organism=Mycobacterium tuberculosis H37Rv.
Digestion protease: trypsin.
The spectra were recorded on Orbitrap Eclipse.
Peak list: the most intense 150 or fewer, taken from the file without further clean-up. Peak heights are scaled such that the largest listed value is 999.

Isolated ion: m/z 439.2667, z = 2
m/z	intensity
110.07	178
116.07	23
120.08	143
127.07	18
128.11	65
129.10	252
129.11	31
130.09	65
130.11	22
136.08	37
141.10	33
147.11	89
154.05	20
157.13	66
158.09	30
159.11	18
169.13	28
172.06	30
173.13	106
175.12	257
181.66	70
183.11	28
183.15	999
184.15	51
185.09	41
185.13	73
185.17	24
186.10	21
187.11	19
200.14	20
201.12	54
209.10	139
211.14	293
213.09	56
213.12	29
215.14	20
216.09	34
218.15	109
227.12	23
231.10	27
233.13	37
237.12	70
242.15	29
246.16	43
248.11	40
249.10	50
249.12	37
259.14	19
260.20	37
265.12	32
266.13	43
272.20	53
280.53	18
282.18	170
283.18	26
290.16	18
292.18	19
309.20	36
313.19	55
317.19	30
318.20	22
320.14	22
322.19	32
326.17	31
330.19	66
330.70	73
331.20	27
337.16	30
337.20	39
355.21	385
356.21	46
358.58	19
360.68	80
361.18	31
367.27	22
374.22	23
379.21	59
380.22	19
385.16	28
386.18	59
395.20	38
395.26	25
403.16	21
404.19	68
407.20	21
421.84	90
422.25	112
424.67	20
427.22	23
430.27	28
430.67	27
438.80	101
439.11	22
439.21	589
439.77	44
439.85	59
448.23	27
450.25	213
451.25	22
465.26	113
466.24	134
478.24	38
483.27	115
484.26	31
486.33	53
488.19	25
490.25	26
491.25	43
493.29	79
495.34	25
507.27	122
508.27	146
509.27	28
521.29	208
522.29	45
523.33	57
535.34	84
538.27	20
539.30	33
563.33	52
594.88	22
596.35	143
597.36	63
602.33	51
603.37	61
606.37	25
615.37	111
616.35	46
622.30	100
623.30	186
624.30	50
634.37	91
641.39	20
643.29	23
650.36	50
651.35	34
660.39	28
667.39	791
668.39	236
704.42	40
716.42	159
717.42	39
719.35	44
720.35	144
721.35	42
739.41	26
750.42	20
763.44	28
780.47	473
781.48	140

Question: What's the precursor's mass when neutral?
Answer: Using (m/z − 1.00728) × 2, the mass is 876.519 Da.

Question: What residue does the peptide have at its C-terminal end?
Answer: The residue is lysine (K).

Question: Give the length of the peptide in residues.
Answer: 8 residues long.

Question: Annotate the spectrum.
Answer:
147.11	y1 +K
218.15	y2 +A
355.21	y3 +H
483.27	y4 +Q
596.35	y5 +I
667.39	y6 +A
780.47	y7 +L
211.14	b2 +PL
282.18	b3 +A
523.33	b5 +IQ
660.39	b6 +H
330.70	b6++
129.10	y1-H2O
130.09	y1-NH3
200.14	y2-H2O
201.12	y2-NH3
337.20	y3-H2O
465.26	y4-H2O
466.24	y4-NH3
650.36	y6-NH3
322.19	b6-NH3++
183.15	a2
157.13	int LA-CO
185.13	int LA
209.10	int HA
242.15	int IQ
266.13	int QH
313.19	int AIQ
337.16	int QHA
379.21	int IQH
450.25	int AIQH
110.07	Imm-H
130.11	y1-H2O iso1
184.15	a2 iso1
283.18	b3 iso1
331.20	b6++ iso1
356.21	y3 iso1
451.25	int AIQH iso1
597.36	y5 iso1
668.39	y6 iso1
781.48	y7 iso1

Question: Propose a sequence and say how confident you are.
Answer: PLAIQHAK, probability 0.99